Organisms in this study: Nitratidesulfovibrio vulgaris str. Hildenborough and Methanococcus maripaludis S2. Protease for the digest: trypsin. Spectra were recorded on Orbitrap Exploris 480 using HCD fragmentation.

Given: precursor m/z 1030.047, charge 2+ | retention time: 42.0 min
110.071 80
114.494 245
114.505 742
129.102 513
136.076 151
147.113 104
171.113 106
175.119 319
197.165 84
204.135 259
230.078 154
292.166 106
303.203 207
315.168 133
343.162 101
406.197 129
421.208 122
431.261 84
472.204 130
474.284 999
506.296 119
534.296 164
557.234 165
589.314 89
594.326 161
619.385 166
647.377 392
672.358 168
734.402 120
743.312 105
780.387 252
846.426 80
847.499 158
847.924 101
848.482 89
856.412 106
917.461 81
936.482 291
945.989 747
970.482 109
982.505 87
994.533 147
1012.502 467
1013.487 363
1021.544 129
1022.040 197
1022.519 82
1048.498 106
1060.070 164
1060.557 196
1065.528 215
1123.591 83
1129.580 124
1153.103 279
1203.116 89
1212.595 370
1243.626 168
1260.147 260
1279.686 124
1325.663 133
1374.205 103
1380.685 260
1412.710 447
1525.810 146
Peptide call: KYELISLFEGVGEYQVGK
Posterior probability: 0.99
Formula: C96H147N21O29
Share of listed intensity explained: 41%
Bond coverage: 14 of 17
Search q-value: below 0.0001
From protein: Dihydroxy-acid dehydratase (ilvD, Q6M0F3)
Taxon: Methanococcus maripaludis
Neutral mass: 2058.079 Da
Stretches of unproven order: K1-Y2, G10-V11, G12-E13
Peak assignments: y1 147.113 | y2 204.135 | y3 303.203 | y4 431.261 | y5 594.326 | y7 780.387 | y9 936.482 | y10 1065.528 | y11 1212.595 | y12 1325.663 | y13 1412.710 | y14 1525.810 | b2 292.166 | b3 421.208 | b4 534.296 | b5 647.377 | b6 734.402 | b7 847.499 | b9 1123.591 | b11 1279.686 | y1-18 129.102 | y10-17 1048.498 | a4 506.296 | a5 619.385 | precursor-17^2+ 1021.544 | internal-YEL 406.197 | immonium Y 136.076 | precursor-17^2+ isotope 1022.040
Probably mixed in: DGGIEVDVGEPIVVYRETIMGTSPEIEGK (3+, m/z 1030.52): b3 230.078 | b4 343.162 | b5 472.204 | y6 672.358 | y9 917.461